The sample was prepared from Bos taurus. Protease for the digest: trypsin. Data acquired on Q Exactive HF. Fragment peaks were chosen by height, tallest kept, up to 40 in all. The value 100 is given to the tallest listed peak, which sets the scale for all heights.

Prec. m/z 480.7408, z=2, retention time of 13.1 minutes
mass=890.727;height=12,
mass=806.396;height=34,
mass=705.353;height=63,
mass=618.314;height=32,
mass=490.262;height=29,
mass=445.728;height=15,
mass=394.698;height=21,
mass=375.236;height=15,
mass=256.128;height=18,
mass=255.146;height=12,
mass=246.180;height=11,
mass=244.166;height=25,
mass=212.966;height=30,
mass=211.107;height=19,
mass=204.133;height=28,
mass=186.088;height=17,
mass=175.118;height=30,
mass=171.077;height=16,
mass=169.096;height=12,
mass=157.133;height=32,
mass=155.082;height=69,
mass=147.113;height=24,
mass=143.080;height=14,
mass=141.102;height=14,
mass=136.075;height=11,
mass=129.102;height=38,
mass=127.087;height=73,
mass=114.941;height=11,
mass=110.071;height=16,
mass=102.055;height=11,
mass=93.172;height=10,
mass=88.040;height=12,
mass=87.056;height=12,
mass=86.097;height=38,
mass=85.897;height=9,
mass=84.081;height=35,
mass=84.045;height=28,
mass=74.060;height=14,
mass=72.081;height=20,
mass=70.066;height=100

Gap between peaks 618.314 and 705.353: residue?
The peaks are 87.039 apart, matching serine (S) with residue mass 87.032.

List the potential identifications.
GPTSQDSIR - confident

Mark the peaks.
[(175.118, "y1"), (375.236, "y3"), (490.262, "y4"), (618.314, "y5"), (705.353, "y6"), (806.396, "y7"), (155.082, "b2"), (256.128, "b3"), (394.698, "y7-H2O++"), (127.087, "a2"), (70.066, "immonium P"), (74.060, "immonium T"), (84.045, "immonium Q-NH3"), (86.097, "immonium L/I"), (88.040, "immonium D")]

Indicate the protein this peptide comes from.
UBX domain-containing protein 6 (UBXN6, Q2KIJ6), residues 72 to 80.

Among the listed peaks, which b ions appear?
b2 and b3.

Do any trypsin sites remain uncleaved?
There are none.

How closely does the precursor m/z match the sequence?
Against the calculated m/z of 480.7409, the error is -0.2 ppm.